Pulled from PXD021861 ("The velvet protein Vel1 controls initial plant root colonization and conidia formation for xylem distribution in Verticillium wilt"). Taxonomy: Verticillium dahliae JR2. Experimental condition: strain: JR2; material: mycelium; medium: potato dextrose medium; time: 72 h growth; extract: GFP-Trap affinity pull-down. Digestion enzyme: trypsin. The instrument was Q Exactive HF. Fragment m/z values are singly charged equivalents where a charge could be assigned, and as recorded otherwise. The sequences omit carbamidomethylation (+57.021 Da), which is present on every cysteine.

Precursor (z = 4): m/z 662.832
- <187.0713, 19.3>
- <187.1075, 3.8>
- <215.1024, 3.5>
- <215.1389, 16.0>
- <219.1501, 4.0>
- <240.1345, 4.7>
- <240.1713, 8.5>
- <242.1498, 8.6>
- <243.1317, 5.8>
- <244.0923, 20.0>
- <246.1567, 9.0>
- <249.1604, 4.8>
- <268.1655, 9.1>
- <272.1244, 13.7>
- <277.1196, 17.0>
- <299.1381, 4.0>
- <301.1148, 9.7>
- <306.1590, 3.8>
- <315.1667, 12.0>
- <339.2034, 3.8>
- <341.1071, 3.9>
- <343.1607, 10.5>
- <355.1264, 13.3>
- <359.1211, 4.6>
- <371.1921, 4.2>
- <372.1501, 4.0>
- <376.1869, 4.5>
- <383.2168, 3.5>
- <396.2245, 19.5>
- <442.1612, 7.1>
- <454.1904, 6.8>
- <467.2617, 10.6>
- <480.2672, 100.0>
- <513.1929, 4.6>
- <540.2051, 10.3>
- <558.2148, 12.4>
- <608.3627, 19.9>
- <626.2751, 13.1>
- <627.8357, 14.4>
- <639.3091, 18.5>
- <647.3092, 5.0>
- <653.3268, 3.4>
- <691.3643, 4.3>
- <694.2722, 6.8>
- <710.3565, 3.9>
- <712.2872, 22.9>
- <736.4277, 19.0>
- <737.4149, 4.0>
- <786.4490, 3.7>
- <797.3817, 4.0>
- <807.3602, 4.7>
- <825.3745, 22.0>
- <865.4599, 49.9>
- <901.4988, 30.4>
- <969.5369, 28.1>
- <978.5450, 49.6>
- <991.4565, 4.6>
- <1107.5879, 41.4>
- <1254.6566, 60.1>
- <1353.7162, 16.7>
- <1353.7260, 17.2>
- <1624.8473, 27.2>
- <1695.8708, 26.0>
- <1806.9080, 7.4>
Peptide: GEGDQAPGIQAGDVVFEIEQKPHAR - 0.99
Modified residues: none
Formula: C114H178N34O39
Theoretical neutral mass: 2647.2990 Da
Matched intensity: 77%
Source protein: Mitochondrial protein import protein MAS5 (BJF96_g2164, A0A2J8DVJ7)
Protein's organism: Verticillium dahliae
Neutral mass: 2647.299 Da
Residues the ladder does not order: G1-E2, Q5-A6, P7-G8, G12-V14, A24-R25
Peak annotations: y2 = 246.1567 | y3 = 383.2168 | y4 = 480.2672 | y5 = 608.3627 | y6 = 736.4277 | y7 = 865.4599 | y8 = 978.5450 | y9 = 1107.5879 | y10 = 1254.6566 | y10^2 = 627.8357 | y11 = 1353.7260 | y14 = 1624.8473 | y15 = 1695.8708 | b2 = 187.0713 | b3 = 244.0923 | b4 = 359.1211 | b6 = 558.2148 | b8 = 712.2872 | b9 = 825.3745 | y16-NH3 = 1806.9080 | b4-H2O = 341.1071 | b6-H2O = 540.2051 | b8-H2O = 694.2722 | b9-H2O = 807.3602 | a9 = 797.3817 | internal DV-CO = 187.1075 | internal DV = 215.1024 | internal EI-CO = 215.1389 | internal IQ = 242.1498 | internal EI = 243.1317 | internal PGI = 268.1655 | internal GDV = 272.1244 | internal FE = 277.1196 | internal GDQ = 301.1148 | internal APGI = 339.2034 | internal AGDV = 343.1607 | internal IEQ = 371.1921 | internal GDQA = 372.1501 | internal VFE = 376.1869 | internal PGIQ = 396.2245 | internal PGIQA = 467.2617